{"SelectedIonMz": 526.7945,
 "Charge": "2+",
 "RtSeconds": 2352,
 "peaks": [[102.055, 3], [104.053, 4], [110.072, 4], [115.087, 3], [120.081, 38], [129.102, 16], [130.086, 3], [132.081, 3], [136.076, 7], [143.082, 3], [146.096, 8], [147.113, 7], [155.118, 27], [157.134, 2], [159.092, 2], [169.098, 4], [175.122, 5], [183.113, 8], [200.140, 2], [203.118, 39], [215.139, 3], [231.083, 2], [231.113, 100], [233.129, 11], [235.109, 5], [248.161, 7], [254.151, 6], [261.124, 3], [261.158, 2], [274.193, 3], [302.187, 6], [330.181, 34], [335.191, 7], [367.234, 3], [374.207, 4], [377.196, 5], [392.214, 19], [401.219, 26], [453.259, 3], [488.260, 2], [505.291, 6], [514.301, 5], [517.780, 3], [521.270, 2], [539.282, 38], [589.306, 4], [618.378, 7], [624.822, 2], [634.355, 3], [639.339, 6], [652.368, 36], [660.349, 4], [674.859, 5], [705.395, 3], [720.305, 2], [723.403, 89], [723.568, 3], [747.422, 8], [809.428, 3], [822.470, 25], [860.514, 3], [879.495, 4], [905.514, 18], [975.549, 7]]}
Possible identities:
1. [Delta:H(2)C(2)]-FGVALFGSTK - 70%
Assignments:
* 147.11 = y1
* 248.16 = y2
* 335.19 = y3
* 392.21 = y4
* 539.28 = y5
* 652.37 = y6
* 723.40 = y7
* 822.47 = y8
* 879.50 = y9
* 231.11 = b2
* 330.18 = b3
* 401.22 = b4
* 514.30 = b5
* 129.10 = y1-H2O
* 130.09 = y1-NH3
* 374.21 = y4-H2O
* 521.27 = y5-H2O
* 634.36 = y6-H2O
* 705.40 = y7-H2O
* 146.10 = a1
* 203.12 = a2
* 302.19 = a3
* 261.16 = internal LF
* 120.08 = F immonium

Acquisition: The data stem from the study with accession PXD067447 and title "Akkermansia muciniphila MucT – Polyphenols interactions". Species sampled: Akkermansia muciniphila ATCC BAA-835. The sample: strain: MucT (ATCC BAA-835); material: cells; medium: basal medium; treatment: vehicle control; time: 21 h. Enzyme: trypsin. Instrument: Orbitrap Exploris 480; fragmentation: HCD.